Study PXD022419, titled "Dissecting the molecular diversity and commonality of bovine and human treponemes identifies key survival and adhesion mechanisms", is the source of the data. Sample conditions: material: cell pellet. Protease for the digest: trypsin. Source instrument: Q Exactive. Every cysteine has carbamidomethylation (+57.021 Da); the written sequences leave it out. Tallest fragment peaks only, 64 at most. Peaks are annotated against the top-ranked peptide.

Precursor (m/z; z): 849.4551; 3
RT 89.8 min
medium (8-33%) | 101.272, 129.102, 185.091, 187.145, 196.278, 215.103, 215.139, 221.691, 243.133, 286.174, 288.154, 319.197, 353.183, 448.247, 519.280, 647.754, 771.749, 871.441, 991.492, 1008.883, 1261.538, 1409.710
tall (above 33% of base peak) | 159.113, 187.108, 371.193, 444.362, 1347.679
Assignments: y_1-18 at 129.102, a_2 at 159.113, b_2 at 187.108, int(TI-28) at 187.145, int(TI) at 215.139, int(LE) at 243.133, int(TIA) at 286.174, b_3 at 288.154, y_3 at 319.197, b_4-18 at 371.193, y_4 at 448.247, y_5 at 519.280, y_9 at 991.492, y_13 at 1347.679
Peptide: SVTTILEENLVTIAALETEAETAK
Confidence in the match: 90%
Other possibilities: n/a
Modifications: none; Monoisotopic mass: 2545.3374 Da; Precursor mass error: +2.4 ppm; Share of listed intensity explained: 59%; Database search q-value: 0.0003